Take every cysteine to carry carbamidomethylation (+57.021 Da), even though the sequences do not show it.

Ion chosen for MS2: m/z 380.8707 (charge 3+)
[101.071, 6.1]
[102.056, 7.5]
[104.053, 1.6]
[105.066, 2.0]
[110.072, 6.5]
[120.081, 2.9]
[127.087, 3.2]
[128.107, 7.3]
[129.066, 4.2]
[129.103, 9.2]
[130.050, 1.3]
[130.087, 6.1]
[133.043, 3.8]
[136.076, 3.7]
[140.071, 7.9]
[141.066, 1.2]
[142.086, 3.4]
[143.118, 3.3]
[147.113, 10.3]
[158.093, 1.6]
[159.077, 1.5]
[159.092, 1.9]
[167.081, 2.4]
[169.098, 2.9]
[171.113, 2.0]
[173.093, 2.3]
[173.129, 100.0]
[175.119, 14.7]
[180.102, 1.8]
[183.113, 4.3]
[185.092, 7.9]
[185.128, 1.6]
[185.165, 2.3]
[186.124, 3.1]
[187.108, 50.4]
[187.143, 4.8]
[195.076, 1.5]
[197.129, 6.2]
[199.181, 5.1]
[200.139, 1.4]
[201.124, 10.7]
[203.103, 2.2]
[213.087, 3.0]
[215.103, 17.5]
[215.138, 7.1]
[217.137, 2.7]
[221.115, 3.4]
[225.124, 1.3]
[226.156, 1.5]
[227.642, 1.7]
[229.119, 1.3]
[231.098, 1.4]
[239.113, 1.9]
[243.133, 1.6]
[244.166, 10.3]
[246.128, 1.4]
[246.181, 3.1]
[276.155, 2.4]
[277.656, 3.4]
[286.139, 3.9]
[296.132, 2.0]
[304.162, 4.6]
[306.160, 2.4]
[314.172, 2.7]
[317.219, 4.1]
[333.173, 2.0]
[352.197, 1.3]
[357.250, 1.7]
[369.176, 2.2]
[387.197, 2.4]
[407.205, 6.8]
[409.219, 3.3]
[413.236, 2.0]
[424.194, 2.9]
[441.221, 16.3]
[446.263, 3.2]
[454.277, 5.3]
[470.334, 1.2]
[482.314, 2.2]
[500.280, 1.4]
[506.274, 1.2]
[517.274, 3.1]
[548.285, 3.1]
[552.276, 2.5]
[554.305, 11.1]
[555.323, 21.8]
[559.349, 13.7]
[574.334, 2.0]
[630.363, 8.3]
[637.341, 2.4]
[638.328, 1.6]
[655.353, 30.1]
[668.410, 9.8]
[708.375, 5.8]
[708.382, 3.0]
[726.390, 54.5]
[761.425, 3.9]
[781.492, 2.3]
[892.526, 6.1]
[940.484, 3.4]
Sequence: SIDVATLHER, 99%
Molecular formula: C48H81N15O17; Monoisotopic mass: 1139.5935 Da; Mass error: -2.8 ppm; Bonds covered: 8 of 9; Protein match: acireductone dioxygenase (Fe(2+)-requiring) (Tb11.55.0024, Q386Z8); Organism: Trypanosoma brucei; Measured neutral mass: 1139.590 Da; Order not shown by the fragments: S1-I2
Explained peaks:
y1 175.119
y2 304.162
y3 441.221
y3++ 221.115
y4 554.305
y4++ 277.656
y5 655.353
y6 726.390
y7++ 413.236
y8 940.484
b2 201.124
y1-NH3 158.093
y3-NH3 424.194
y5-H2O 637.341
y5-NH3 638.328
y6-H2O 708.382
b2-H2O 183.113
a2 173.129
internal VA-CO 143.118
internal VA 171.113
internal AT 173.093
internal DV-CO 187.108
internal TL-CO 187.143
internal TL-H2O 197.129
internal DV 215.103
internal TL 215.138
internal ID 229.119
internal DVA 286.139
internal TLH 352.197
Imm-E 102.056
Imm-H 110.072

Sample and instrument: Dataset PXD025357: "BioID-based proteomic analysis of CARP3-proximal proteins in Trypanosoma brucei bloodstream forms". Sample source (organism): Trypanosoma brucei. Sample details: material: cells; time: bloodstream form. Protein cleavage by trypsin. Instrument = Q Exactive. Charge deconvolution was applied to those fragments whose charge was readable.